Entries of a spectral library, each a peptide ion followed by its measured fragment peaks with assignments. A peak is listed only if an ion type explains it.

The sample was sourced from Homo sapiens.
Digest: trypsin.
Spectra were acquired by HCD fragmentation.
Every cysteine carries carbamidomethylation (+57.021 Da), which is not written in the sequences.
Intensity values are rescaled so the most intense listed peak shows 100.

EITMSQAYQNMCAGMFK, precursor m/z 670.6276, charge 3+
MZ:101.072; h:34; ann:imm. Q
MZ:102.056; h:4; ann:a1
MZ:104.054; h:18; ann:imm. M
MZ:120.081; h:55; ann:imm. F
MZ:129.066; h:5; ann:int(AG)
MZ:129.103; h:18; ann:y1-H2O
MZ:130.087; h:15; ann:y1-NH3
MZ:133.044; h:3; ann:imm. C(cam)
MZ:136.076; h:100; ann:imm. Y
MZ:147.113; h:24; ann:y1
MZ:198.088; h:5; ann:int(SQ-H2O)
MZ:205.100; h:5; ann:int(TM-CO)
MZ:207.114; h:5; ann:int(AY-CO)
MZ:215.140; h:54; ann:a2
MZ:216.098; h:15; ann:int(SQ)
MZ:225.124; h:6; ann:b2-H2O
MZ:233.096; h:5; ann:int(TM)
MZ:235.109; h:4; ann:int(AY)
MZ:243.111; h:5; ann:int(QN)
MZ:243.135; h:12; ann:b2
MZ:287.137; h:12; ann:int(SQA)
MZ:289.100; h:5; ann:int(CAG)
MZ:292.131; h:5; ann:int(YQ)
MZ:294.182; h:16; ann:y2
MZ:326.172; h:29; ann:b3-H2O
MZ:363.170; h:4; ann:int(QAY)
MZ:448.190; h:5; ann:int(TMSQ)
MZ:457.209; h:4; ann:b4-H2O
MZ:482.246; h:14; ann:y4
MZ:544.245; h:4; ann:b5-H2O
MZ:553.285; h:20; ann:y5
MZ:562.265; h:3; ann:b5
MZ:713.317; h:37; ann:y6
MZ:743.342; h:15; ann:b7-H2O
MZ:761.355; h:12; ann:b7
MZ:844.346; h:17; ann:y7
MZ:958.395; h:33; ann:y8
MZ:1069.419; h:13; ann:y9-NH3
MZ:1070.431; h:13; ann:y9-NH3+i
MZ:1086.446; h:12; ann:y9
Est. probability: 99%

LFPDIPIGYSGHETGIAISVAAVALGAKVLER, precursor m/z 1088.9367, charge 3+
MZ:120.081; h:15; ann:imm. F
MZ:175.119; h:12; ann:y1
MZ:185.092; h:5; ann:int(PD-CO)
MZ:213.086; h:63; ann:int(PD)
MZ:233.164; h:30; ann:a2
MZ:261.159; h:24; ann:b2
MZ:326.170; h:60; ann:int(PDI)
MZ:360.155; h:7; ann:int(FPD)
MZ:417.244; h:7; ann:y3
MZ:423.223; h:4; ann:int(PDIP)
MZ:431.228; h:4; ann:int(PIGY)
MZ:439.253; h:14; ann:int(DIPI)
MZ:443.276; h:4; ann:y8^2
MZ:445.241; h:7; ann:a4
MZ:473.238; h:18; ann:b4
MZ:478.796; h:9; ann:y9^2
MZ:516.312; h:9; ann:y4
MZ:528.330; h:6; ann:y10^2
MZ:536.307; h:7; ann:int(PDIPI)
MZ:558.328; h:21; ann:a5
MZ:563.854; h:4; ann:y11^2
MZ:586.322; h:25; ann:b5
MZ:599.370; h:5; ann:y12^2
MZ:644.408; h:9; ann:y5
MZ:715.443; h:12; ann:y6
MZ:755.362; h:9; ann:b14-H2O^2
MZ:772.464; h:63; ann:y7
MZ:884.960; h:4; ann:b17^2
MZ:885.556; h:34; ann:y8
MZ:956.586; h:55; ann:y9
MZ:976.002; h:7; ann:b19-H2O^2
MZ:984.576; h:4; ann:y20^2
MZ:1053.110; h:4; ann:y21^2
MZ:1053.606; h:6; ann:y21^2+i
MZ:1055.654; h:30; ann:y10
MZ:1081.616; h:7; ann:y22^2
MZ:1125.134; h:13; ann:y23^2
MZ:1126.689; h:41; ann:y11
MZ:1197.728; h:40; ann:y12
MZ:1206.666; h:6; ann:y24^2
MZ:1235.181; h:20; ann:y25^2
MZ:1291.725; h:6; ann:y26^2
MZ:1297.667; h:6; ann:b12
MZ:1331.237; h:7; ann:y27-H2O^2
MZ:1340.237; h:100; ann:y27^2
MZ:1383.838; h:27; ann:y14
MZ:1396.793; h:4; ann:y28^2
MZ:1397.288; h:9; ann:y28^2+i
MZ:1496.923; h:8; ann:y15
MZ:1502.822; h:14; ann:y30^2
MZ:1567.946; h:12; ann:y16
MZ:1738.069; h:4; ann:y18
MZ:1839.110; h:4; ann:y19
Est. probability: 99%